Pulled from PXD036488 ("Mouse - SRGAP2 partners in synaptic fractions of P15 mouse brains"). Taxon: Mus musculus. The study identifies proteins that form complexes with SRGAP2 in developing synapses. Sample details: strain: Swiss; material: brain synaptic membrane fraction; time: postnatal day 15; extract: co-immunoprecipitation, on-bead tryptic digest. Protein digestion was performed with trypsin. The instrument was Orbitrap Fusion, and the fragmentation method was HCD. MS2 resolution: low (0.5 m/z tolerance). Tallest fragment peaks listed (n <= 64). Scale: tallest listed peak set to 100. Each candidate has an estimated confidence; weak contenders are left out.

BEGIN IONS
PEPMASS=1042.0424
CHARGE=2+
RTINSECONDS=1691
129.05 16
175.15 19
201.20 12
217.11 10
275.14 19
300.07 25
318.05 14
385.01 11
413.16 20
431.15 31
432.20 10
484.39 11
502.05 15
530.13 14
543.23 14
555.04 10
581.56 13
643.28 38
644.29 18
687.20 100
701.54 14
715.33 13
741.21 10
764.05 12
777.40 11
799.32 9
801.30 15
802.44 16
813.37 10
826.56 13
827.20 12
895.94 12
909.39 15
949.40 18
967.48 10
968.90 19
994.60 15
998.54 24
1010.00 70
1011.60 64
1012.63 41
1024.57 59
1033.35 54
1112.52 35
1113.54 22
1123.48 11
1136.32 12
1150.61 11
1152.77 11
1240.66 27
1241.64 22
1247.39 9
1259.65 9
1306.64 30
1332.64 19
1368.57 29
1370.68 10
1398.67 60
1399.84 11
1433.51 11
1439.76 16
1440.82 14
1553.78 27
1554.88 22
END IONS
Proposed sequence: SETLVNAQQTPLGTPKENR
Chance of being right: 99%
Elemental formula: C87H147N27O32; Calculated monoisotopic mass: 2082.0705 Da; Cleavages seen: 13 of 18; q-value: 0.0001; Source protein: Paralemmin-1 (Palm, Q9Z0P4); Residues: 132-150; Organism: Mus musculus; Observed mass: 2082.070 Da; Residues whose order the peaks leave open: P11-L12, G13-T14, P15-N18
Peak assignments: 175.15 [y1] | 643.28 [y5] | 801.30 [y7] | 1011.60 [y9] | 1112.52 [y10] | 1240.66 [y11] | 1368.57 [y12] | 1439.76 [y13] | 1553.78 [y14] | 777.40 [y14 2+] | 827.20 [y15 2+] | 998.54 [y18 2+] | 217.11 [b2] | 318.05 [b3] | 431.15 [b4] | 530.13 [b5] | 644.29 [b6] | 715.33 [b7] | 300.07 [b3-H2O] | 413.16 [b4-H2O] | 1033.35 [p-H2O 2+] | 432.20 [b4 iso1] | 1012.63 [y9 iso1] | 1113.54 [y10 iso1] | 1241.64 [y11 iso1] | 1440.82 [y13 iso1] | 1554.88 [y14 iso1]